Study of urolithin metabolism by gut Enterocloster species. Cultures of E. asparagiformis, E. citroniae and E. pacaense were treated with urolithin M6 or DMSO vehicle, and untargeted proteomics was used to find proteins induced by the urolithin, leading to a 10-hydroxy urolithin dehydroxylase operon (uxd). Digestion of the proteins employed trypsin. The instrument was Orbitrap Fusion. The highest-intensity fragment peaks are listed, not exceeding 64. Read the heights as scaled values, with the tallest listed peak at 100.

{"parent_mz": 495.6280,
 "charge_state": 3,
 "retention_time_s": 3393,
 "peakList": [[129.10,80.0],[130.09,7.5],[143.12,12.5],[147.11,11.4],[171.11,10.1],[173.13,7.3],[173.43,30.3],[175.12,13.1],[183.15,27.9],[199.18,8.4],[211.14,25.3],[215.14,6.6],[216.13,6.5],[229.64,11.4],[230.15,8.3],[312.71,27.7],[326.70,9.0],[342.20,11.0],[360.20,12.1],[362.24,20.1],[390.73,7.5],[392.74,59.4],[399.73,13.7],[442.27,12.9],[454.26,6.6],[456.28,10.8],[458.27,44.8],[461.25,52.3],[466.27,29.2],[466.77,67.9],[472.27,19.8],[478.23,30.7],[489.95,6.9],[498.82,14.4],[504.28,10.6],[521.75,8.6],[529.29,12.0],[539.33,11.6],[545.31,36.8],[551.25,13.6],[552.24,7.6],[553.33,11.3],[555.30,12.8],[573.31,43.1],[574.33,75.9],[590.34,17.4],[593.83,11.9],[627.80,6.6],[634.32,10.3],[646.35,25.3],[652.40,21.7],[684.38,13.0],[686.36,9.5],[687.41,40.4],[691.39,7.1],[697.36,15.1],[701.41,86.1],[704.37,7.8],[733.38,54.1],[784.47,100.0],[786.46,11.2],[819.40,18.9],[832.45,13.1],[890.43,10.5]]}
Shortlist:
#1 RFPATKPLITGQR 99%
Mods: none; Formula: C67H113N21O17; Mass error: -0.1 ppm; Intensity explained: 45%; From protein: V-type ATP synthase alpha chain (atpA, C0DBJ8); Precursor neutral mass: 1483.862 Da
Assignments: 175.12: y1; 360.20: y3; 461.25: y4; 574.33: y5; 687.41: y6; 784.47: y7; 392.74: y7^2; 472.27: b4; 573.31: b5; 701.41: b6; 399.73: b7^2; 456.28: b8^2; 555.30: b5-H2O; 684.38: b6-NH3; 342.20: b6-H2O^2; 390.73: b7-H2O^2; 489.95: prec-NH3^3; 183.15: PL-CO internal; 211.14: PL internal; 215.14: IT internal; 230.15: TK internal